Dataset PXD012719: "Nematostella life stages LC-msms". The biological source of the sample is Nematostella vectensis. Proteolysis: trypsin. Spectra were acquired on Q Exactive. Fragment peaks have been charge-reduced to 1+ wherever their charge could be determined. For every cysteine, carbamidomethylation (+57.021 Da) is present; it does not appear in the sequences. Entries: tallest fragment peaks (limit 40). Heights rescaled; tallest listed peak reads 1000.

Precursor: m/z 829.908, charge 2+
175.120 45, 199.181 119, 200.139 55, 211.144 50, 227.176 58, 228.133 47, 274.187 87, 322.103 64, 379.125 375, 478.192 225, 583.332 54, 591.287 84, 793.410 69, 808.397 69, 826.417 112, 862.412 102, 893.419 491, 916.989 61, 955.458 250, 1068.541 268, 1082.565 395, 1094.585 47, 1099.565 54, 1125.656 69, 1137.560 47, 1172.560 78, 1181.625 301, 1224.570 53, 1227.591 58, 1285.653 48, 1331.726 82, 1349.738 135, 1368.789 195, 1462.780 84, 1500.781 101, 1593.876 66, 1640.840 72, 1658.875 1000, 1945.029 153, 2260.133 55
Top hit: [Carbamyl]-DYGVLLENEGHTLR [85%] / none of these [15%]
Chemical formula: C71H111N21O25; Calculated monoisotopic mass: 1657.8060 Da; Share of listed intensity explained: 31%; Bonds covered: 9 of 13; Source protein: thioredoxin-dependent peroxiredoxin (NEMVEDRAFT_v1g188090, A7SC77); Residues: 162-175; Protein's organism: Nematostella vectensis; Stretches of unproven order: N8-E9, G10-L13
Peak labels:
* 175.12 = y(1)
* 583.33 = y(5)
* 826.42 = y(7)
* 955.46 = y(8)
* 1068.54 = y(9)
* 1181.63 = y(10)
* 1500.78 = y(13)
* 322.10 = b(2)
* 379.13 = b(3)
* 478.19 = b(4)